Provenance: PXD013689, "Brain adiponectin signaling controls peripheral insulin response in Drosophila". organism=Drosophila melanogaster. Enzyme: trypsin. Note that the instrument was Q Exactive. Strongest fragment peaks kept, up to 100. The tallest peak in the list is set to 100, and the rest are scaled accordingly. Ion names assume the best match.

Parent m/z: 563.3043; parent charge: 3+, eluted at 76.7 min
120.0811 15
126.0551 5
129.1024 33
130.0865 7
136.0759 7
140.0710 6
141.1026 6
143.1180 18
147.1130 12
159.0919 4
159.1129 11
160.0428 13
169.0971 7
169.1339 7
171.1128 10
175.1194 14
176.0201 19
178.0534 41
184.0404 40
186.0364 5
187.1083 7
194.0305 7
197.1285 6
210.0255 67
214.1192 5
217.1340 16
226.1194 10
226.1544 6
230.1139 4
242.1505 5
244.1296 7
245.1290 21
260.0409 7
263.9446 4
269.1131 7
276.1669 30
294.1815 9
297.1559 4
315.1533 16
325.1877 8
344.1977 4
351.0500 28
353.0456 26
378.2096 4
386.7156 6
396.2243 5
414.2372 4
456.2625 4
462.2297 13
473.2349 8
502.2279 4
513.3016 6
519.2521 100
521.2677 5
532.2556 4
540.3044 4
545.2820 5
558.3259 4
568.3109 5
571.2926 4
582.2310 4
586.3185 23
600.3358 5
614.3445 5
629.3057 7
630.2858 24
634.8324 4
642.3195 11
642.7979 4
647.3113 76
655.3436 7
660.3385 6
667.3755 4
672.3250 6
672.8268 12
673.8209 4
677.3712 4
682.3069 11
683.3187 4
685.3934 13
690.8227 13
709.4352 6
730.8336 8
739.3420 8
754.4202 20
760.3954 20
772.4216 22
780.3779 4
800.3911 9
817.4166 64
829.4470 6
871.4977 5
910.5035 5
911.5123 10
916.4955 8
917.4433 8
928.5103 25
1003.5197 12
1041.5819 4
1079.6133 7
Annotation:
- 519.2521: y5
- 647.3113: y6
- 817.4166: y8
- 276.1669: y2
- 928.5103: b10
- 630.2858: y6-17
- 586.3185: b6
- 772.4216: b8
- 754.4202: b8-18
- 760.3954: y7
- 143.1180: GL-28 internal
- 315.1533: y6-18(2+)
- 175.1194: y1
- 685.3934: b7
- 462.2297: y4
- 1003.5197: y10
- 159.1129: VS-28 internal
- 171.1128: GL internal
- 226.1194: SVG-18 internal
- 800.3911: y8-17
- 473.2349: b5
- 916.4955: y9
- 187.1083: VS internal
- 169.0971: VS-18 internal
- 629.3057: y6-18
- 244.1296: SVG internal
- 386.7156: b8(2+)
- 242.1505: LQ internal
- 568.3109: b6-18
- 910.5035: b10-18
- 871.4977: b9
- 667.3755: b7-18
- 502.2279: y5-17
- 414.2372: KGDI internal
- 1041.5819: b11
- 558.3259: a6
Matches:
  ATKGDIVSVGLQGGETR, 99%
Formula: C70H122N22O26
Precursor error: +0.6 ppm
Bond coverage: 11 of 16
Observed mass: 1686.891 Da